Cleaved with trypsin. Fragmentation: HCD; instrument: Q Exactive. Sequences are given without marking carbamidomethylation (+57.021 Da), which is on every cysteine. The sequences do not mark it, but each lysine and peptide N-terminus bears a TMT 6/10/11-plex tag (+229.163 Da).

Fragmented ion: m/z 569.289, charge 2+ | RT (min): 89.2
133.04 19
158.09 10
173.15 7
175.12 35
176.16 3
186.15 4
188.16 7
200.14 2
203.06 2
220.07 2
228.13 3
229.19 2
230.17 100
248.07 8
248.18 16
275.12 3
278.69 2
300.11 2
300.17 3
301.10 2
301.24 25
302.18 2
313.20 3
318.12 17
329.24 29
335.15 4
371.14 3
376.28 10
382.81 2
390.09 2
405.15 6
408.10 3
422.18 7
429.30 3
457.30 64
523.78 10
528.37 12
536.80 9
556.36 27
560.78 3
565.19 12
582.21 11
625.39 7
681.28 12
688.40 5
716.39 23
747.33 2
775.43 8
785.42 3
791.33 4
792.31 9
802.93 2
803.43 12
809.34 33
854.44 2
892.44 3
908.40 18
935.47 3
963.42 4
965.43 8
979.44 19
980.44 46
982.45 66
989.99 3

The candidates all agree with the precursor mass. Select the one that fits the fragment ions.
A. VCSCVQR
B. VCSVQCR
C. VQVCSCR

C - VQVCSCR.

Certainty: 0.99
Marked peaks: {"175.12": "y1 +R", "335.15": "y2 +C", "422.18": "y3 +S", "582.21": "y4 +C", "681.28": "y5 +V", "809.34": "y6 +Q", "329.24": "b1 +V", "457.30": "b2 +Q", "556.36": "b3 +V", "716.39": "b4 +C", "803.43": "b5 +S", "158.09": "y1-NH3", "318.12": "y2-NH3", "405.15": "y3-NH3", "565.19": "y4-NH3", "791.33": "y6-H2O", "792.31": "y6-NH3", "785.42": "b5-H2O", "301.24": "a1", "429.30": "a2", "528.37": "a3", "688.40": "a4", "775.43": "a5", "560.78": "prec-NH3++", "200.14": "int(QV-CO)", "220.07": "int(CS-CO)", "228.13": "int(QV)", "248.07": "int(CS)", "390.09": "int(CSC-H2O)", "408.10": "int(CSC)", "133.04": "C(cam) immonium", "230.17": "whole tag"}